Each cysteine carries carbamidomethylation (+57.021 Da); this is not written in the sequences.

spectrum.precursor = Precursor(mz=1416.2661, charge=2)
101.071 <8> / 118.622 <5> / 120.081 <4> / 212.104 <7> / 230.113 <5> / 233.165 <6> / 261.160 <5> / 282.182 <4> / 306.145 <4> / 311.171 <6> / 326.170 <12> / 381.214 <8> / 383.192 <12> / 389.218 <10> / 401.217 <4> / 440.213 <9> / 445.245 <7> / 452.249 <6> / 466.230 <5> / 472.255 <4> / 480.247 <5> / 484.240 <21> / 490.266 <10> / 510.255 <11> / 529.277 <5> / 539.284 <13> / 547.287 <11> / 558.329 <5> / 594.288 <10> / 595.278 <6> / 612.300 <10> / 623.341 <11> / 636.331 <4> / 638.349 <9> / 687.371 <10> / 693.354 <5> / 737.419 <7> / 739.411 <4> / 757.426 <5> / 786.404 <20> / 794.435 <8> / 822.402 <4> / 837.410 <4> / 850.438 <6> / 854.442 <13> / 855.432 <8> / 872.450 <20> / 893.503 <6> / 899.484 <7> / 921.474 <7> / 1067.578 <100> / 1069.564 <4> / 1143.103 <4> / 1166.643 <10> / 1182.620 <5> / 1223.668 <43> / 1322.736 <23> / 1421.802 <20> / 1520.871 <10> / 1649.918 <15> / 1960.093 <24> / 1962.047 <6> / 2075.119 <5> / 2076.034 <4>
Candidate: FLQTGPLDPNVEVVVGVPAIYLEYAK [99%]
Formula: C134H207N29O38
Monoisotopic mass: 2830.5157 Da
Share of listed intensity explained: 79%
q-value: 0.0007
Neutral mass: 2830.518 Da
Assigned peaks:
381.214  y3 +YAK
510.255  y4 +E
623.341  y5 +L
786.404  y6 +Y
899.484  y7 +I
1067.578  y9 +PA
1166.643  y10 +V
1223.668  y11 +G
1322.736  y12 +V
1421.802  y13 +V
1520.871  y14 +V
1649.918  y15 +E
1960.093  y18 +PNV
2075.119  y19 +D
261.160  b2 +FL
389.218  b3 +Q
490.266  b4 +T
547.287  b5 +G
757.426  b7 +PL
872.450  b8 +D
1182.620  b11 +PNV
472.255  b4-H2O
529.277  b5-H2O
739.411  b7-H2O
854.442  b8-H2O
855.432  b8-NH3
233.165  a2
212.104  internal PN
230.113  internal QT
282.182  internal PAI
311.171  internal PNV
326.170  internal PLD
383.192  internal GPLD
440.213  internal LDPN
445.245  internal PAIY
539.284  internal PNVEV
558.329  internal PAIYL
636.331  internal PLDPNV
638.349  internal PNVEVV
687.371  internal PAIYLE
101.071  imm(Q)
120.081  imm(F)

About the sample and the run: The origin of the sample is Periplaneta americana. The sample: material: brain tissue; treatment: commercial pesticide (Laxman Rekha). Protein digestion was performed with trypsin. Instrument: Q Exactive; fragmentation: HCD.